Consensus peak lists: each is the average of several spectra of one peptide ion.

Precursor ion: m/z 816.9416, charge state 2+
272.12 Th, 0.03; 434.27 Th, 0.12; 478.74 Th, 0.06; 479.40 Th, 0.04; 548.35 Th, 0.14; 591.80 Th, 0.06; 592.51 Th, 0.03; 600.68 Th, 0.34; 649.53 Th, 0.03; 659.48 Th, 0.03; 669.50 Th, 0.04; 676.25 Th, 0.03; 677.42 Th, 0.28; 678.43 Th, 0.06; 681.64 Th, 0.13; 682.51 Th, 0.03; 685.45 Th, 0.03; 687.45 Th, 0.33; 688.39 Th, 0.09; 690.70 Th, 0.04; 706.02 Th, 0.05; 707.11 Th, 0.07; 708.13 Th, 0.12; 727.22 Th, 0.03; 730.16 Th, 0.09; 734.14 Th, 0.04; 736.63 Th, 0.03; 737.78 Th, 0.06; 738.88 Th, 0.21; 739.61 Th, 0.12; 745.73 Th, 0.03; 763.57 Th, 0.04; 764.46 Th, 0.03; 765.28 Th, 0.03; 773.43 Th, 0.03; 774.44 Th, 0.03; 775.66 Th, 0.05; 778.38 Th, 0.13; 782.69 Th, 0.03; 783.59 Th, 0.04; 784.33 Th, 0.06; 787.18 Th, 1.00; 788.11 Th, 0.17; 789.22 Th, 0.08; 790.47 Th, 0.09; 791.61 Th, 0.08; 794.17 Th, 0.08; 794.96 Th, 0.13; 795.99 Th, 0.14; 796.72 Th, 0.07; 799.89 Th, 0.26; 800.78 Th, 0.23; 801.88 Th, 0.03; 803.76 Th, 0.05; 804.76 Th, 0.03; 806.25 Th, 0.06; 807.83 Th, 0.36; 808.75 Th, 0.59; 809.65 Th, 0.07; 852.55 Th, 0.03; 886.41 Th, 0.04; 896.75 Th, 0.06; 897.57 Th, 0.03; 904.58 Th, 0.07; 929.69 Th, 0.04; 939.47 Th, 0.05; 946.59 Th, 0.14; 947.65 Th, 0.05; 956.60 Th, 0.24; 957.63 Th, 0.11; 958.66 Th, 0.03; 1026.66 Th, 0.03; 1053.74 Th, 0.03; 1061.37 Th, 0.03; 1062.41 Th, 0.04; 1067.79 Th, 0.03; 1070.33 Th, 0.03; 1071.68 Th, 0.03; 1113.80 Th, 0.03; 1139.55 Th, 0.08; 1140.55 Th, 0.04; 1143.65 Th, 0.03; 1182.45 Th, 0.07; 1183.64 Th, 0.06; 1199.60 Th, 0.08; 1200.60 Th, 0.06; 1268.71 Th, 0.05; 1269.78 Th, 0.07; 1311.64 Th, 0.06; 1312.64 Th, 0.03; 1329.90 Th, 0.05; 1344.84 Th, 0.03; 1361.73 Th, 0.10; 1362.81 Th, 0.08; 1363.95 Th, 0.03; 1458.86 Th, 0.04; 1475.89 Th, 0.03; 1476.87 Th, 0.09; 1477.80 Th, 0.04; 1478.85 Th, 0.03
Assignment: (itraq8)-ENEIRPFGNPR
Assignment confidence: 0.98
PTMs: an iTRAQ 8-plex tag on the N-terminus
Theoretical neutral mass: 1631.8687 Da
Share of listed intensity explained: 33%
Backbone bonds with an ion: 7 of 10
From protein: Ferredoxin-dependent glutamate synthase 1, chloroplastic/mitochondrial (GLU1, Q9ZNZ7)
Taxon: Arabidopsis thaliana
Order taken from the database: P6-N9
Identified fragments: y6 (687.45), y8 +IR (956.60), y10 +NE (1199.60), y10++ (600.68), b1 +(itraq8)-E (434.27), b2 +N (548.35), b3 +E (677.42), b4 +I (790.47), b5 +R (946.59), b9 (1361.73), b9++ (681.64), b10 +P (1458.86), b10++ (730.16), b3-H2O (659.48), b4-NH3 (773.43), b6-NH3 (1026.66), parent-H2O++ (807.83), b3 13C (678.43), y6 13C (688.39), b5 13C (947.65), y8 13C (957.63), y10 13C (1200.60), b9 13C (1362.81)

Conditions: Organism of origin: Arabidopsis thaliana. Fragmentation was carried out by CID. Low-resolution MS/MS; allow 0.5 m/z on fragment masses.